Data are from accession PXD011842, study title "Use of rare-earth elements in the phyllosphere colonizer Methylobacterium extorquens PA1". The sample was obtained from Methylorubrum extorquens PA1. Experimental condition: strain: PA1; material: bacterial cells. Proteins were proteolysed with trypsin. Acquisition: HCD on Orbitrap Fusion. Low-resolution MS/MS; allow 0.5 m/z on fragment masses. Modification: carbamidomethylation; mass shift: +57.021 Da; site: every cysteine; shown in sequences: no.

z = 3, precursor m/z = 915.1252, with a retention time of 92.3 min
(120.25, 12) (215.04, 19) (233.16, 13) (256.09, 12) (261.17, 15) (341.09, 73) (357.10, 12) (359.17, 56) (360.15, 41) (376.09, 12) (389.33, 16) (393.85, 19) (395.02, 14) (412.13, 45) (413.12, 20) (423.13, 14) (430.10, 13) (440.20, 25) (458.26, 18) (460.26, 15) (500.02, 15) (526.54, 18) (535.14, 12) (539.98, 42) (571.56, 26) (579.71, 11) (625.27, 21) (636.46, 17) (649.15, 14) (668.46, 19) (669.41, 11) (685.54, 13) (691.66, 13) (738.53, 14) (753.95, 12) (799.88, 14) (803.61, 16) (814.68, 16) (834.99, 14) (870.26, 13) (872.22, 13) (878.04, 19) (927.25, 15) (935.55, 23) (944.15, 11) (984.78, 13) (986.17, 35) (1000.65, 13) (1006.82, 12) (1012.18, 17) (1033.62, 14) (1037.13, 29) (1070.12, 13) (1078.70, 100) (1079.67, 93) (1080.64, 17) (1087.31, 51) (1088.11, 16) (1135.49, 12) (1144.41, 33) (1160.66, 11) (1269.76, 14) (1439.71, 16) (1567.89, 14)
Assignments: 389.33: y3 +LEK, 460.26: y4 +A, 668.46: y6 +HA, 1078.70: y10, 935.55: y17++, 986.17: y18++ +T, 691.66: y19+++ +T, 1087.31: y20++ +T, 872.22: y24+++, 359.17: b3 +END, 458.26: b4 +V, 440.20: b4-H2O, 1160.66: b11-NH3, 539.98: y10++ or b10++, 120.25: F immonium
Assignment: ENDVLTTTGFVQSCIPEALHAALEK (prob. 90%)
Modifications: only the fixed ones
Formula: C119H191N31O41S
Explained intensity: 32%
Bonds covered: 11 of 24
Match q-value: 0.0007
Precursor neutral mass: 2742.354 Da
Order not fixed by the main ion series: N2-D3, G9-I15, P16-L19, H20-A21, L23-K25